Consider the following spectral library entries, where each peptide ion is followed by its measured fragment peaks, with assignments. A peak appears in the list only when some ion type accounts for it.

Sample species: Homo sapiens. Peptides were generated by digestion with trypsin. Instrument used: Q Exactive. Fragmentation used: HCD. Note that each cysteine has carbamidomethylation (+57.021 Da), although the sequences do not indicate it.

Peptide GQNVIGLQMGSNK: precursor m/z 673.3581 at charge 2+
101.072 / 355 imm. Q
129.104 / 1000 y1-H2O
130.088 / 179 y1-NH3
147.115 / 468 y1
158.094 / 157 a2
169.063 / 197 b2-NH3
186.089 / 719 b2
261.160 / 123 y2
283.107 / 126 b3-NH3
299.175 / 406 int. GLQ
300.132 / 506 b3
342.181 / 120 int. QNV
371.210 / 313 a4
399.205 / 330 b4
405.215 / 172 y4
536.257 / 240 y5
664.314 / 270 y6
664.845 / 277 prec-NH3(2+)
777.404 / 179 y7
834.424 / 915 y8
947.510 / 922 y9
980.512 / 293 b10-H2O
981.502 / 210 b10-NH3
1046.565 / 125 y10
1160.608 / 167 y11
How sure: 0.99

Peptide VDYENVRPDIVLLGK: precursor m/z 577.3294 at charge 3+
129.104 / 389 y1-H2O
130.087 / 165 y1-NH3
136.077 / 737 imm. Y
147.115 / 335 y1
186.126 / 158 y2-H2O
187.110 / 525 a2
204.136 / 720 y2
215.104 / 440 b2
317.222 / 371 y3
430.306 / 173 y4
529.378 / 67 y5
612.384 / 303 y11(2+)
676.904 / 335 y12(2+)
758.446 / 918 y13(2+)
815.953 / 1000 y14(2+)
854.542 / 63 y8
1201.607 / 271 b10
How sure: 0.99

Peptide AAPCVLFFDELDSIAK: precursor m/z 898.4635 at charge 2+
129.103 / 138 y1-H2O
130.087 / 87 y1-NH3
201.125 / 101 y2-NH3
218.151 / 238 y2
418.274 / 237 y4
471.245 / 173 a5
499.243 / 125 b5
533.285 / 205 y5
646.373 / 136 y6
690.374 / 136 y12-NH3(2+)
775.431 / 203 y7
827.424 / 368 y14(2+)
890.455 / 280 y8
1037.529 / 733 y9
1184.608 / 1000 y10
1297.680 / 860 y11
1396.765 / 383 y12
1556.771 / 190 y13
How sure: 0.99